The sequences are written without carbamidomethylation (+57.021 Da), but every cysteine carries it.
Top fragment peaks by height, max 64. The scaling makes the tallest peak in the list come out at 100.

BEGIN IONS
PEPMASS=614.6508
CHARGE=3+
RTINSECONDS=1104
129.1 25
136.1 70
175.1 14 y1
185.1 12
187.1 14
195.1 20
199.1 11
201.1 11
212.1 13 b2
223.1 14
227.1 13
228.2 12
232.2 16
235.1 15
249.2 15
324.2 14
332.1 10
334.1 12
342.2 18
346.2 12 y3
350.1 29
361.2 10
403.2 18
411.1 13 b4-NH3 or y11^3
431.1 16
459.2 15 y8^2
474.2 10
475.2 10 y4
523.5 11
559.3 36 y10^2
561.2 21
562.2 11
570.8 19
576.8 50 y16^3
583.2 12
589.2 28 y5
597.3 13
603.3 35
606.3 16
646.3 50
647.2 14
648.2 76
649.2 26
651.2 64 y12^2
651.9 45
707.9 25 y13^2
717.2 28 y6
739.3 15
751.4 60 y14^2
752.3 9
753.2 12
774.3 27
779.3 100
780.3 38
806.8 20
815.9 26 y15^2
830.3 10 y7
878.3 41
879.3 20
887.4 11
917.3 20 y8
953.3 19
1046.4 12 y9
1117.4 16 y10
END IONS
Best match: NPESLALAESIKNEGNR (0.99)
Molecular formula: C76H128N24O29
Monoisotopic mass: 1840.9279 Da
Intensity explained: 30%
Bonds covered: 14 of 16
Protein match: LD24721p (Sgt, Q9VJD4)
Observed mass: 1840.931 Da
Residues whose order the peaks leave open: A6-L7, G15-N16

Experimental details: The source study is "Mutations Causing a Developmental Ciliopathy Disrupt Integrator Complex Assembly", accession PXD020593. The study's record names Drosophila melanogaster and Homo sapiens. The sample: strain: S2. Digestion of the proteins employed trypsin. Instrument of acquisition: Orbitrap Fusion. Fragment tolerance: 0.5 m/z.